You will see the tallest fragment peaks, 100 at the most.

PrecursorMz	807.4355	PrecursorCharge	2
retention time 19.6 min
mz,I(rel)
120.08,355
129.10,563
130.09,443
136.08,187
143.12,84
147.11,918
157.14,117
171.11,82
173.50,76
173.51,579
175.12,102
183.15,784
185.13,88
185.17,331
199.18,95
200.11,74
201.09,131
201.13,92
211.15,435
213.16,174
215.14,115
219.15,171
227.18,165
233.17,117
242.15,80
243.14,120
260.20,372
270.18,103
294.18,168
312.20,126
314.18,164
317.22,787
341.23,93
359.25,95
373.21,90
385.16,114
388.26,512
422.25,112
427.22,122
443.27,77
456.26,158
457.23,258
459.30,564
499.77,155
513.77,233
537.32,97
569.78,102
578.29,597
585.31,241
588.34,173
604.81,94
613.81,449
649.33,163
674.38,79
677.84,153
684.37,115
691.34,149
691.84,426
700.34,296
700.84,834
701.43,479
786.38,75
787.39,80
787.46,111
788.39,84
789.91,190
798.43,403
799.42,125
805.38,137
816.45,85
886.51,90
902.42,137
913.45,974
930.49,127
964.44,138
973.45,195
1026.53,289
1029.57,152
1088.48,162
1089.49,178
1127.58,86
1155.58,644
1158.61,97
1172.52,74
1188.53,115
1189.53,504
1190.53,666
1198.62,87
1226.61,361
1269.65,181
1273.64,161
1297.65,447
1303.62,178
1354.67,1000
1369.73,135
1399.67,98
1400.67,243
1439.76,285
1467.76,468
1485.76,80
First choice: ALRDEVNDLEAAGIK
ID confidence: 0.99
Molecular formula: C68H116N20O25; Precursor mass error: +8.9 ppm; Explained intensity: 58%; Backbone bonds with an ion: 13 of 14; Protein's organism: Saccharomyces cerevisiae; Order not fixed by the main ion series: A1-L2
What each peak is: 129.10: y1-H2O+, 130.09: y1-NH3+, 143.12: int GI-CO, 147.11: y1+, 157.14: a2+, 171.11: int GI, 185.13: b2+, 200.11: int AAG, 201.09: int EA, 215.14: int LE-CO, 242.15: int AGI, 243.14: int LE, 260.20: y2+, 314.18: int LEA, 317.22: y3+, 341.23: b3+, 388.26: y4+, 456.26: b4+, 457.23: b8++, 459.30: y5+, 513.77: b9++, 569.78: b10-NH3++, 578.29: b10++, 585.31: b5+, 588.34: y6+, 604.81: b11-H2O++, 613.81: b11++, 649.33: b12++, 677.84: b13++, 684.37: b6+, 701.43: y7+, 798.43: prec-H2O++, 816.45: y8+, 913.45: b8+, 930.49: y9+, 1026.53: b9+, 1029.57: y10+, 1127.58: a10+, 1155.58: b10+, 1158.61: y11+, 1198.62: a11+, 1226.61: b11+, 1269.65: a12+, 1273.64: y12+, 1297.65: b12+, 1354.67: b13+, 1439.76: a14+, 1467.76: b14+

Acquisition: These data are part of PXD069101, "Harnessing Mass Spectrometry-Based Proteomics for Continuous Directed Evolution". The biological material was derived from Saccharomyces cerevisiae. Conditions of this sample: method: nano C18 LC, Orbitrap Fusion DDA, label-free. The protein sample was treated with trypsin for digestion. Dissociation method: HCD.